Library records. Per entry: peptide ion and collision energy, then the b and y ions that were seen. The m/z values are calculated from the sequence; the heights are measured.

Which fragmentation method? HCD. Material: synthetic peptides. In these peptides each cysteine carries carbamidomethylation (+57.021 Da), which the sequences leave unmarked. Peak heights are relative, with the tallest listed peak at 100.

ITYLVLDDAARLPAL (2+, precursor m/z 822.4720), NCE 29
peak(1530.853, 2) y14;
peak(1429.805, 9) y13;
peak(1344.752, 37) b12;
peak(1266.742, 17) y12;
peak(1231.668, 22) b11;
peak(1153.658, 55) y11;
peak(1054.589, 100) y10;
peak(1004.530, 2) b9;
peak(941.505, 60) y9;
peak(826.478, 23) y8;
peak(711.451, 17) y7;
peak(703.439, 2) b6;
peak(640.414, 14) y6;
peak(616.338, 8) b11^2;
peak(590.355, 18) b5;
peak(569.377, 15) y5;
peak(491.286, 25) b4;
peak(413.276, 12) y4;
peak(378.202, 39) b3;
peak(300.192, 46) y3;
peak(215.139, 11) b2;
peak(203.139, 3) y2

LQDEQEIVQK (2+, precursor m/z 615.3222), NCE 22
peak(1116.553, 2) y9;
peak(1083.532, 5) b9;
peak(988.495, 100) y8;
peak(955.473, 6) b8;
peak(873.468, 11) y7;
peak(856.405, 8) b7;
peak(744.425, 11) y6;
peak(743.321, 5) b6;
peak(616.366, 11) y5;
peak(614.278, 4) b5;
peak(558.780, 29) y9^2;
peak(487.324, 9) y4;
peak(486.219, 7) b4;
peak(374.240, 25) y3;
peak(357.177, 12) b3;
peak(275.171, 17) y2;
peak(242.150, 83) b2;
peak(147.113, 14) y1

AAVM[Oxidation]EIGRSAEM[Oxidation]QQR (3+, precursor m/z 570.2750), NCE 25
peak(865.383, 2) y7;
peak(819.390, 5) y14^2;
peak(783.872, 38) y13^2;
peak(778.351, 1) y6;
peak(734.338, 100) y12^2;
peak(707.314, 6) y5;
peak(660.820, 65) y11^2;
peak(631.312, 2) b6;
peak(596.299, 28) y10^2;
peak(578.271, 3) y4;
peak(566.277, 2) b11^2;
peak(539.757, 35) y9^2;
peak(518.228, 5) b5;
peak(511.246, 3) y8^2;
peak(501.755, 1) b10^2;
peak(466.237, 4) b9^2;
peak(431.236, 2) y3;
peak(422.721, 3) b8^2;
peak(389.185, 8) b4;
peak(303.178, 1) y2;
peak(242.150, 14) b3;
peak(175.119, 1) y1;
peak(143.081, 13) b2

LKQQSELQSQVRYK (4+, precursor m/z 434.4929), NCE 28
peak(1021.579, 1) y8;
peak(908.495, 9) y7;
peak(827.462, 2) b7;
peak(780.436, 50) y6;
peak(747.389, 7) y12^2;
peak(714.378, 17) b6;
peak(693.404, 13) y5;
peak(683.360, 7) y11^2;
peak(619.330, 28) y10^2;
peak(585.336, 4) b5;
peak(575.814, 29) y9^2;
peak(565.346, 25) y4;
peak(541.293, 86) y13^3;
peak(530.286, 12) b13^3;
peak(511.293, 100) y8^2;
peak(498.595, 3) y12^3;
peak(498.303, 7) b4;
peak(466.277, 20) y3;
peak(454.751, 72) y7^2;
peak(390.722, 55) y6^2;
peak(370.245, 12) b3;
peak(357.693, 10) b6^2;
peak(347.206, 4) y5^2;
peak(341.198, 8) y8^3;
peak(310.176, 8) y2;
peak(303.503, 1) y7^3;
peak(293.171, 8) b5^2;
peak(283.176, 3) y4^2;
peak(249.655, 4) b4^2;
peak(242.186, 12) b2;
peak(147.113, 16) y1

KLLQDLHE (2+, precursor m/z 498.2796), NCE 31
peak(867.457, 67) y7;
peak(754.373, 94) y6;
peak(711.440, 38) b6;
peak(641.289, 28) y5;
peak(598.356, 29) b5;
peak(513.230, 19) y4;
peak(424.753, 21) b7^2;
peak(398.203, 41) y3;
peak(355.270, 13) b3;
peak(285.119, 100) y2;
peak(242.186, 10) b2;
peak(148.060, 6) y1

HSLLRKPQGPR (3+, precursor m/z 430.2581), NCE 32
peak(682.399, 5) y6;
peak(576.354, 100) y10^2;
peak(557.828, 1) b10^2;
peak(554.305, 11) y5;
peak(532.838, 27) y9^2;
peak(476.296, 6) y8^2;
peak(457.252, 1) y4;
peak(419.754, 2) y7^2;
peak(329.193, 2) y3;
peak(304.187, 1) b5^2;
peak(277.656, 2) y5^2;
peak(225.098, 9) b2;
peak(175.119, 3) y1

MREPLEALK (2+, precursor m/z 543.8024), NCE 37
peak(940.492, 16) b8;
peak(827.408, 78) b7;
peak(756.371, 100) b6;
peak(670.413, 5) y6;
peak(627.328, 27) b5;
peak(514.244, 8) b4;
peak(460.277, 3) y4;
peak(417.191, 17) b3;
peak(414.208, 6) b7^2;
peak(378.689, 14) b6^2;
peak(331.234, 15) y3;
peak(314.168, 6) b5^2;
peak(288.149, 10) b2;
peak(260.197, 26) y2;
peak(257.626, 5) b4^2;
peak(147.113, 75) y1

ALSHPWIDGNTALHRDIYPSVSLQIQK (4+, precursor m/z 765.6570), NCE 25
peak(1031.019, 67) b18^2;
peak(999.583, 67) y9;
peak(949.487, 33) b17^2;
peak(934.523, 17) y16^2;
peak(902.531, 17) y8;
peak(899.005, 17) y15^2;
peak(884.470, 50) y23^3;
peak(842.462, 17) y14^2;
peak(815.499, 17) y7;
peak(757.381, 33) b14^2;
peak(749.043, 17) b20^3;
peak(716.430, 50) y6;
peak(687.682, 83) b18^3;
peak(633.327, 33) b17^3;
peak(596.791, 17) b11^2;
peak(500.295, 100) y9^2;
peak(409.219, 17) b4

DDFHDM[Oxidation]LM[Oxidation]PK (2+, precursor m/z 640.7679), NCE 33
peak(1050.475, 2) y8;
peak(1037.370, 12) b8;
peak(903.406, 10) y7;
peak(890.335, 21) b7;
peak(777.251, 23) b6;
peak(766.347, 24) y6;
peak(651.320, 7) y5;
peak(630.215, 28) b5;
peak(583.254, 6) y9^2;
peak(525.741, 29) y8^2;
peak(515.188, 18) b4;
peak(504.285, 5) y4;
peak(452.207, 35) y7^2;
peak(445.671, 1) b7^2;
peak(391.201, 12) y3;
peak(244.166, 100) y2;
peak(231.061, 13) b2;
peak(147.113, 16) y1